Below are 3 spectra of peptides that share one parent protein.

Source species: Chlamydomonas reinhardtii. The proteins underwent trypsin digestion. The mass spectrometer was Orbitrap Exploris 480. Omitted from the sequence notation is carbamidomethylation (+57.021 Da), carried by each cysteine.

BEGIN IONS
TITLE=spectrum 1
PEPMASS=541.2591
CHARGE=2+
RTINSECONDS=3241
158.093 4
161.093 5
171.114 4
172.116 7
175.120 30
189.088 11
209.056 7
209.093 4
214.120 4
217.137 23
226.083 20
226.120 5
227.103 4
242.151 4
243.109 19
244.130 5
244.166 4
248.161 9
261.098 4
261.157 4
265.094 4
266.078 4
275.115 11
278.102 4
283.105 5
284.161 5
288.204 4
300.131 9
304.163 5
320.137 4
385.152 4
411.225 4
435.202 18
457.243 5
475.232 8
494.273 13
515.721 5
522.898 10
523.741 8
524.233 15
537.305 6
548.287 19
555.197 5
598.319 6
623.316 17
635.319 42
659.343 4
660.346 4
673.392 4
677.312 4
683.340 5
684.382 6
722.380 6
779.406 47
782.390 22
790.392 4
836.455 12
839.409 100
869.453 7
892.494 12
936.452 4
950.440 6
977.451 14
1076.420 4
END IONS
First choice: NQGFSLMER - confident, 99%
Explained peaks: [(175.120, "y1"), (304.163, "y2"), (435.202, "y3"), (548.287, "y4"), (635.319, "y5"), (782.390, "y6"), (839.409, "y7"), (243.109, "b2"), (300.131, "b3"), (158.093, "y1-NH3"), (950.440, "y8-NH3"), (475.232, "y8-H2O(2+)"), (226.083, "b2-NH3"), (283.105, "b3-NH3")]

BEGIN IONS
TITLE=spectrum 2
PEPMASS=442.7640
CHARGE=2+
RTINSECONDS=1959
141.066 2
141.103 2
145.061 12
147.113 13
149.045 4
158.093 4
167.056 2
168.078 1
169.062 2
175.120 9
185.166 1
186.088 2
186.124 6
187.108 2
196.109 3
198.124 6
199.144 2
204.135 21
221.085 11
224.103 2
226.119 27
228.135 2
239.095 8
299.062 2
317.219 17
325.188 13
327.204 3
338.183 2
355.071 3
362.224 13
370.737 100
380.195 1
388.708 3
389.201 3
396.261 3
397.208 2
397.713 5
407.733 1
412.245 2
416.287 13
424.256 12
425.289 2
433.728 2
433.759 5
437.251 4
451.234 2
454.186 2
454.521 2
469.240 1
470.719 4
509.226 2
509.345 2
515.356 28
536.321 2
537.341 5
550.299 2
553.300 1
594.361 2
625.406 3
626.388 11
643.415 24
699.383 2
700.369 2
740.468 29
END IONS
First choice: GSPQVVLGK - confident, 99%
Explained peaks: [(147.113, "y1"), (204.135, "y2"), (317.219, "y3"), (416.287, "y4"), (515.356, "y5"), (643.415, "y6"), (740.468, "y7"), (370.737, "y7(2+)"), (145.061, "b2"), (469.240, "b5"), (186.124, "y2-H2O"), (187.108, "y2-NH3"), (626.388, "y6-NH3"), (362.224, "y7-NH3(2+)"), (224.103, "b3-H2O"), (451.234, "b5-H2O"), (550.299, "b6-H2O"), (433.759, "precursor-H2O(2+)"), (198.124, "internal-PQ-CO"), (199.144, "internal-VV"), (226.119, "internal-PQ"), (228.135, "internal-QV"), (325.188, "internal-PQV"), (327.204, "internal-QVV"), (424.256, "internal-PQVV"), (537.341, "internal-PQVVL"), (594.361, "internal-PQVVLG")]

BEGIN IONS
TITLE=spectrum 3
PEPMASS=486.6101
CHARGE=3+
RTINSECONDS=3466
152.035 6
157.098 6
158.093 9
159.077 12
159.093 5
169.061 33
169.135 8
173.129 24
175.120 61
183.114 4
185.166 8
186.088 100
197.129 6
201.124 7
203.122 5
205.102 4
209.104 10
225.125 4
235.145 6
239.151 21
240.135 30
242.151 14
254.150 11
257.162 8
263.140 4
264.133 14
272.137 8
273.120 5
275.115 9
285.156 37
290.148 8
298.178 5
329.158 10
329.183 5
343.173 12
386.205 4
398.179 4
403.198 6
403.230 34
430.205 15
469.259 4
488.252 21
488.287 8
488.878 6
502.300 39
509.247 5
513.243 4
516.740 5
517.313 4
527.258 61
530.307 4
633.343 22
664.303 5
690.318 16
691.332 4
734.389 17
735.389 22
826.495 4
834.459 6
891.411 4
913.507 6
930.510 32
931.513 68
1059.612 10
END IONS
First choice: ASIQKPVTMVLDR - confident, 99%
Explained peaks: [(175.120, "y1"), (290.148, "y2"), (403.230, "y3"), (502.300, "y4"), (633.343, "y5"), (734.389, "y6"), (930.510, "y8"), (159.077, "b2"), (158.093, "y1-NH3"), (272.137, "y2-H2O"), (273.120, "y2-NH3"), (386.205, "y3-NH3"), (254.150, "b3-H2O"), (298.178, "internal-PVT"), (329.183, "internal-SIQ")]

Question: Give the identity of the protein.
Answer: Plasma membrane ATPase (PMA2, Q93Z22).

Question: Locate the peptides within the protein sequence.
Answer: GSPQVVLGK (443-451), NQGFSLMER (854-862), ASIQKPVTMVLDR (1010-1022).

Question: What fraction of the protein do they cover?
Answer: Of 1081 residues, they cover 31 (3%).